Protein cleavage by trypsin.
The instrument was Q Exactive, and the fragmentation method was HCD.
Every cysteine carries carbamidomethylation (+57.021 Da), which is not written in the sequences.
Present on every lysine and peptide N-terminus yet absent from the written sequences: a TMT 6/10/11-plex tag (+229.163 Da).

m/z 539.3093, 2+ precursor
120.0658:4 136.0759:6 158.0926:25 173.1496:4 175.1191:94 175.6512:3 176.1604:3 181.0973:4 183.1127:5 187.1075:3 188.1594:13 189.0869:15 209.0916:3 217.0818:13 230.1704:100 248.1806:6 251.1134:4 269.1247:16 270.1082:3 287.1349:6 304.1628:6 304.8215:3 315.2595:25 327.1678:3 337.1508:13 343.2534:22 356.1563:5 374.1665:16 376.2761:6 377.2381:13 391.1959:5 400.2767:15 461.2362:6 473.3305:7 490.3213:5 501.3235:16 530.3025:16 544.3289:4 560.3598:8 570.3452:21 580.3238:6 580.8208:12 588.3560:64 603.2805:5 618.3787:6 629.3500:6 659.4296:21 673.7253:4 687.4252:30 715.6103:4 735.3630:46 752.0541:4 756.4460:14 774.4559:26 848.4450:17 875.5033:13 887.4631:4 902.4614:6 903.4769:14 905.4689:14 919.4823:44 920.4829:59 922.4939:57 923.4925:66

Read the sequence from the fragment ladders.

The precursor's neutral mass is 1076.604 Da, given m/z 539.3093 and charge 2+.

y series, read from the C-terminus, starting from water plus a proton (19.018):
y1 175.1191: +156.1013 = R
y2 304.1628: +129.0437 = E
y3 391.1959: +87.0331 = S
y? 735.3630: +344.1671 = unidentified residues
Delta (MH+ - last y): 342.25 = L/I with the terminal +229.16

b ladder, starting at 1.007 for a proton, read from the N-terminus:
b1 343.2534: +342.2461 = L/I with the terminal +229.16
b2 400.2767: +57.0233 = G
b3 501.3235: +101.0468 = T
b4 588.3560: +87.0325 = S
b5 687.4252: +99.0692 = V
b6 774.4559: +87.0307 = S
What is left from the last b ion to MH+ less water: 285.14 = a gap (could be E + R, or V + W, in either order)

LGTSVSER is the matched peptide, and its calculated mass is 1076.603 Da. Note that the steps do not separate L from I.

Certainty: very high
What each peak is: {"158.0926": "y1-NH3", "175.1191": "y1", "187.1075": "int(SV)", "189.0869": "int(TS)", "217.0818": "int(SE)", "230.1704": "intact tag", "287.1349": "y2-NH3", "304.1628": "y2", "315.2595": "a1", "343.2534": "b1", "374.1665": "y3-NH3", "391.1959": "y3", "400.2767": "b2", "473.3305": "a3", "501.3235": "b3", "530.3025": "p-H2O^2", "560.3598": "a4", "570.3452": "b4-H2O", "588.3560": "b4", "659.4296": "a5", "687.4252": "b5", "735.3630": "y7", "756.4460": "b6-H2O", "774.4559": "b6"}